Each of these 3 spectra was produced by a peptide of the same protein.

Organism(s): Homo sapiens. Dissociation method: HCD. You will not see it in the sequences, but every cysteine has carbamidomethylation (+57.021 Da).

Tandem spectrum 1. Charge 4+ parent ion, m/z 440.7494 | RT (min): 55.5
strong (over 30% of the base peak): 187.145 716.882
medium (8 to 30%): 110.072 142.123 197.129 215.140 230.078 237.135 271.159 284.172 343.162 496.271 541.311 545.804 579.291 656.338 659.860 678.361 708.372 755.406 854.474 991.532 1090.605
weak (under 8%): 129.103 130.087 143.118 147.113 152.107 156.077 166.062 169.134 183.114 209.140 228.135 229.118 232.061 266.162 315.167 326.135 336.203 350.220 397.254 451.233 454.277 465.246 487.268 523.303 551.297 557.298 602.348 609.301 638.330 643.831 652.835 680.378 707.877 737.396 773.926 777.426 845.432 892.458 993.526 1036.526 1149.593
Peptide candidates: {"ITINDIVHVVDSGLHK": 0.99}
Fragment annotation:
187.145 → a2
716.882 → y13²⁺
343.162 → int(IND)
110.072 → H immonium
755.406 → y7
215.140 → b2
496.271 → y9²⁺
854.474 → y8
991.532 → y9
708.372 → y13-NH3²⁺
541.311 → y5
284.172 → y2
230.078 → int(ND)
659.860 → y12²⁺
237.135 → int(VH)
656.338 → y6
545.804 → y10²⁺
271.159 → y5²⁺
197.129 → b2-H2O
1090.605 → y10
266.162 → y2-H2O
707.877 → y13-H2O²⁺
602.348 → y11²⁺
209.140 → int(VH-CO)
336.203 → int(VHV)
147.113 → y1
451.233 → int(HVVD)
228.135 → int(IN)
737.396 → y7-H2O
465.246 → int(DIVH)
129.103 → y1-H2O
487.268 → y9-H2O²⁺
454.277 → y4
130.087 → y1-NH3
523.303 → y5-H2O
397.254 → y3
557.298 → b5
638.330 → y6-H2O
350.220 → int(IVH)
229.118 → int(DI)

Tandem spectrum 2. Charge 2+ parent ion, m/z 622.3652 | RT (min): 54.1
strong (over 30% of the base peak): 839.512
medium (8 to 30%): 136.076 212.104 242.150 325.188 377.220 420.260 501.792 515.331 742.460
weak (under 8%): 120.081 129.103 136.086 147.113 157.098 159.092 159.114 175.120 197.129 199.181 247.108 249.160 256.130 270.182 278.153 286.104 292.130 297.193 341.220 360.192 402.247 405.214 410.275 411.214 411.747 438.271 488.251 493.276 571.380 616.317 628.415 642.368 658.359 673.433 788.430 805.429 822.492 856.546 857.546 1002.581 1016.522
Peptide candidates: {"AGLYPNLIQVR": 0.99}
Fragment annotation:
839.512 → y7
242.150 → b3
136.076 → Y immonium
420.260 → y7²⁺
377.220 → a4
212.104 → int(PN)
515.331 → y4
742.460 → y6
325.188 → int(PNL)
501.792 → y8²⁺
1002.581 → y8
628.415 → y5
175.120 → y1
402.247 → y3
341.220 → int(NLI)
438.271 → int(PNLI)
822.492 → y7-NH3
405.214 → b4
411.747 → y7-NH3²⁺
493.276 → y8-NH3²⁺
488.251 → int(LYPN)

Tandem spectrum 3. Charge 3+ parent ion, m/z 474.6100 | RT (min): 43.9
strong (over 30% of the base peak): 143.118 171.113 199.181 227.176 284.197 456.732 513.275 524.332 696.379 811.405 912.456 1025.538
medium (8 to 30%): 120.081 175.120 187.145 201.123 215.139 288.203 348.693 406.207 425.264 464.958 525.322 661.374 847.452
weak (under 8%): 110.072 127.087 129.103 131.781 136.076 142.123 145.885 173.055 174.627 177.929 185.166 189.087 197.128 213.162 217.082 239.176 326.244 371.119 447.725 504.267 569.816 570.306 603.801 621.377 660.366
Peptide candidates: {"AVLLLTDGDVHIR": 0.99}
Fragment annotation:
143.118 → a2
199.181 → int(LL-CO)
912.456 → y8
227.176 → int(LL)
811.405 → y7
171.113 → b2
696.379 → y6
456.732 → y8²⁺
524.332 → y4
284.197 → b3
513.275 → y9²⁺
1025.538 → y9
348.693 → y6²⁺
425.264 → y3
175.120 → y1
288.203 → y2
187.145 → int(LT-CO)
215.139 → int(LT)
406.207 → y7²⁺
447.725 → y8-H2O²⁺
504.267 → y9-H2O²⁺
189.087 → int(TD-CO)
213.162 → int(VL)
217.082 → int(TD)
110.072 → H immonium
569.816 → y10²⁺
197.128 → int(LT-H2O)
326.244 → int(VLL)
185.166 → int(VL-CO)
173.055 → int(DG)

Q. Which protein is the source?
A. ATP-dependent RNA helicase DHX30 (DHX30, Q7L2E3).

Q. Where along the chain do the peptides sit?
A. ITINDIVHVVDSGLHK (738-753), AGLYPNLIQVR (1021-1031), AVLLLTDGDVHIR (1098-1110).

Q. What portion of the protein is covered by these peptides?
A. 3% of the sequence (40 out of 1194 residues).